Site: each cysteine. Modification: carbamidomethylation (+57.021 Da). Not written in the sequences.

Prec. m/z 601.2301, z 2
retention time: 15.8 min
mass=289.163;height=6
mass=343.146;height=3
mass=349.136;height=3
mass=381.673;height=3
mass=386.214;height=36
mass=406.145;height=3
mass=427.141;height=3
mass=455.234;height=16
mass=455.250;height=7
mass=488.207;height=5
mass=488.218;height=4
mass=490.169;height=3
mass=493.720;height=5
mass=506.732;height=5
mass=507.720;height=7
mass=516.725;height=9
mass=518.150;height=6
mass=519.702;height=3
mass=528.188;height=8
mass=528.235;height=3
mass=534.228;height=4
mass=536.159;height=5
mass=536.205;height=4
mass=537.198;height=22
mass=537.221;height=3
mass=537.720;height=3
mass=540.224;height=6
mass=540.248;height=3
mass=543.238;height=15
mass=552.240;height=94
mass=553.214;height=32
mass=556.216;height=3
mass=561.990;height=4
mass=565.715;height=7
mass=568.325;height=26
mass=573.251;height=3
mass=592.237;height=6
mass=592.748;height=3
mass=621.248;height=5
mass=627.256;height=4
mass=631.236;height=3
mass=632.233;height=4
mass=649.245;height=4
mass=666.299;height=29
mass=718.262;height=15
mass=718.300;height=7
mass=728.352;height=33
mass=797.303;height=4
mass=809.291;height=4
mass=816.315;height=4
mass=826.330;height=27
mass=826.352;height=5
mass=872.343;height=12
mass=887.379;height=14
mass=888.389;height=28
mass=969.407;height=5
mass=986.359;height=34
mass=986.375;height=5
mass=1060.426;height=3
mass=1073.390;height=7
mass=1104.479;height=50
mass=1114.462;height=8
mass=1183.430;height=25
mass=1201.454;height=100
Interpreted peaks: 289.163 = y3 +GGR, 386.214 = y4 +P, 553.214 = y5 +S[Phospho], 666.299 = y6 +L, 826.330 = y7 +C, 986.359 = y8 +C, 1073.390 = y9 +S, 537.198 = y9 2+, 565.715 = y10 2+ +G, 536.159 = b5, 649.245 = b6 +L, 455.234 = y5-H3PO4, 568.325 = y6-H3PO4, 728.352 = y7-H3PO4, 888.389 = y8-H3PO4, 488.207 = y9-H3PO4 2+, 516.725 = y10-H3PO4 2+, 518.150 = b5-H2O, 631.236 = b6-H2O, 718.262 = b7-H3PO4, 872.343 = b9-H3PO4, 621.248 = a6, 552.240 = p-H3PO4 2+, 1201.454 = p
Candidates, best first:
1. AGSCCLS[Phospho]PGGR, 99%
Modifications: phosphorylation on S7
Molecular formula: C42H73N16O19PS2
Theoretical neutral mass: 1200.4417 Da
Backbone bonds with an ion: 8 of 10
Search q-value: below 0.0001
Protein match: Myocardin-related transcription factor A (MRTFA, Q969V6)
Location: 505-515
Species: Homo sapiens
Residues whose order the peaks leave open: G9-R11

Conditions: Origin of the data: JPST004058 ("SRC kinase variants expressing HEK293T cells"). This one is from Homo sapiens. Conditions of this sample: strain: HEK293T; material: cell lysate; extract: TiO2 phosphopeptide enrichment. Enzymatic digestion was performed using trypsin.